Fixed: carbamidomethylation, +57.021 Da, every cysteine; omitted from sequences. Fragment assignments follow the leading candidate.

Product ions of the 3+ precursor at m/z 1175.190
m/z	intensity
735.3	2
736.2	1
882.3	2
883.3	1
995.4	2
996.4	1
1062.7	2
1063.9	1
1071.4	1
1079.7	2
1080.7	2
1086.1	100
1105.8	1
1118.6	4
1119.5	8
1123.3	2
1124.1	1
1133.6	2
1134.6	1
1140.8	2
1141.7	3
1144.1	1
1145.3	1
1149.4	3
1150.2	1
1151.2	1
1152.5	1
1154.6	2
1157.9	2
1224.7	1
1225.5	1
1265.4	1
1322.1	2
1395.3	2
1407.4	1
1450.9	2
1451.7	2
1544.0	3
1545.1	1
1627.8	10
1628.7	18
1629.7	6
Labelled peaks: y6 735.3, y7 882.3, y29(2+) 1627.8, y30(3+) 1118.6, b22-H2O(2+) 1119.5, a12 1149.4, y6 M+1 736.2, y7 M+1 883.3
Best candidate: GLVPAGESSYDTGGENYKDADECLLFGEEICK - fairly high
Mods: only the fixed ones
Molecular formula: C150H227N37O57S2
Share of listed intensity explained: 15%
Measured neutral mass: 3522.548 Da

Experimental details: Protease: trypsin. Dissociation method: CID. Fragment masses are of low resolution, good to about 0.5 m/z.